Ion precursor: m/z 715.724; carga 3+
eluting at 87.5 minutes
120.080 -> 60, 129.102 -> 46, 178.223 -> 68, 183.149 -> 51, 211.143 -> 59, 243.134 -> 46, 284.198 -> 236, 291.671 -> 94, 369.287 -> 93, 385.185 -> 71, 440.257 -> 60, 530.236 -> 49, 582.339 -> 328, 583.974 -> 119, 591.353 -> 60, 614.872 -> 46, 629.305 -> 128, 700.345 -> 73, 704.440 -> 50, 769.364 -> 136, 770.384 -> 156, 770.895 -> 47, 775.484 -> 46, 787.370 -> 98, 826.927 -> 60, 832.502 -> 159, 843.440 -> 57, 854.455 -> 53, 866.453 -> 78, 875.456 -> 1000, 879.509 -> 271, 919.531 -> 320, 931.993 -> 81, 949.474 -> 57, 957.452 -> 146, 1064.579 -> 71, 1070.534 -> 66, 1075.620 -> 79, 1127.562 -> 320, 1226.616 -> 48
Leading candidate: KGEPISTEDLGVSGALTVLMK, probability 90%
PTMs: none
Chemical formula: C93H161N23O32S
Cleavages seen: 8 of 20
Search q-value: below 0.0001
Identified fragments:
* 919.53 = y9
* 1127.56 = b11
* 832.50 = y8
* 957.45 = b9
* 1075.62 = y11
* 1070.53 = b10
* 591.35 = y5
* 704.44 = y6
* 1226.62 = b12
* 775.48 = y7
* 129.10 = y1-H2O
Apparently also in the isolation window: HTFSGVASVESSSGEAFHVGKTPIVGQPSIPGGPVR (5+, m/z 715.97): b5 530.24, y6 582.34, b6 629.31, b7 700.35, b8 787.37, y9 879.51

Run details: Cleavage enzyme: trypsin. Peptides were fragmented with HCD and the spectra were recorded on Orbitrap Fusion Lumos.